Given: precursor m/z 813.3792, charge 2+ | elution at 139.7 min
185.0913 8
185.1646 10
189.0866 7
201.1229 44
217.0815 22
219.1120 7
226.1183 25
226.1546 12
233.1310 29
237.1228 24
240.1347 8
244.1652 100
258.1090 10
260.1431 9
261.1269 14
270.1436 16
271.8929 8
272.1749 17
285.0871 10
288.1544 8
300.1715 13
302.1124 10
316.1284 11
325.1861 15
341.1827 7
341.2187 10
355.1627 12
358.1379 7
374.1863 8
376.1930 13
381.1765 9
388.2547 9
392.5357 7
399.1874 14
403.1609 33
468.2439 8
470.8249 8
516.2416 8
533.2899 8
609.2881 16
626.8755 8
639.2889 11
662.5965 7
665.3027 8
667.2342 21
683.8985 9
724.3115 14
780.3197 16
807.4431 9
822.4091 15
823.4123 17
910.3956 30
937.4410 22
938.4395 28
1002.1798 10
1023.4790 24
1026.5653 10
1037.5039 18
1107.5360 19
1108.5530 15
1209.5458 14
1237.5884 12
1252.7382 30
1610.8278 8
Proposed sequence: TVSEWLWDSYDPK (confident)
Theoretical neutral mass: 1624.7409 Da
Bond coverage: 8 of 12
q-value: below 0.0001
From protein: Cytochrome c, putative (CT1734, Q8KBQ1)
Position in protein: 115-127
Protein's organism: Chlorobaculum tepidum
Stretches of unproven order: T1-V2, S9-D11, P12-K13
Labelled peaks:
  244.1652 y2 +PK
  609.2881 y5 +SYD
  724.3115 y6 +D
  910.3956 y7 +W
  1023.4790 y8 +L
  1209.5458 y9 +W
  201.1229 b2 +TV
  288.1544 b3 +S
  226.1546 y2-H2O
  341.1827 y3-H2O
  270.1436 b3-H2O
  399.1874 b4-H2O
  403.1609 int. SEW
  516.2416 int. SEWL
Probable second peptide in the scan: M[+15.9949]LQEAVDALFDNSR (2+, m/z 812.89): b2 261.1269, y3 376.1930, y7 822.4091, y8 937.4410, y10 1107.5360

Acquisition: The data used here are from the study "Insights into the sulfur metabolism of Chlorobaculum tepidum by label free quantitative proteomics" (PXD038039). In terms of species, the sample is from Chlorobaculum tepidum TLS. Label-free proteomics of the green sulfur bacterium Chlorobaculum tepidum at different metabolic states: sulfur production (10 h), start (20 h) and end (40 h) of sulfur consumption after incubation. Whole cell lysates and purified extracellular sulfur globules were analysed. Proteins were proteolysed with trypsin. Dissociation method: HCD.